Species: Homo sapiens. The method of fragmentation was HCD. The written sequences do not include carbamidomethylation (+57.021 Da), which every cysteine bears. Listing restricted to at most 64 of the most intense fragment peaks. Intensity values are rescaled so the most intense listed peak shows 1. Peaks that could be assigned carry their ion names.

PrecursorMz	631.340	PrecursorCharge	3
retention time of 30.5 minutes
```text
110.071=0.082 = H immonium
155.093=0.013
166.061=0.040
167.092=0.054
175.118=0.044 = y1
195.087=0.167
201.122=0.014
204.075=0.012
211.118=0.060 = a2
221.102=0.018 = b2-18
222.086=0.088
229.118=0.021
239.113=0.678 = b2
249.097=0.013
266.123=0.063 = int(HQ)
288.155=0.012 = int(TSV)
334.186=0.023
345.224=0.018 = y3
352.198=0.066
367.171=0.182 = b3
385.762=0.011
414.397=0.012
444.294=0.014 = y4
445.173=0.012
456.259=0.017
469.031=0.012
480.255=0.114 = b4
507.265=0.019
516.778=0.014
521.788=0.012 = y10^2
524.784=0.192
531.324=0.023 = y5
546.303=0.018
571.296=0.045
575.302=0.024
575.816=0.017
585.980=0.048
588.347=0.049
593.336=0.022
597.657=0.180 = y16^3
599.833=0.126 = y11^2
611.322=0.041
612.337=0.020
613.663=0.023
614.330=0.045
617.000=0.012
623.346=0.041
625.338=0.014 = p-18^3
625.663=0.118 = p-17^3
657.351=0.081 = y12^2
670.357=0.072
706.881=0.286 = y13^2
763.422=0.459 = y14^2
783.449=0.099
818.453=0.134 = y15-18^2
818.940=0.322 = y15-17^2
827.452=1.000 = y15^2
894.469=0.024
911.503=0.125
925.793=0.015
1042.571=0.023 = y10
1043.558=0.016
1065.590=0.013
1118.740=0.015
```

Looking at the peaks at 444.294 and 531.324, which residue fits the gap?
The two peaks differ by 87.030; this matches serine (S), residue mass 87.032.

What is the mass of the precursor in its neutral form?
1890.998 Da, found by subtracting 1.00728 from the m/z and multiplying the difference by 3.

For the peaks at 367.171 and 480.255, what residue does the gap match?
The match is leucine or isoleucine (L/I): gap 113.084, residue mass 113.084.

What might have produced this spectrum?
- THQIVDRPGQQTSVIGR | 0.99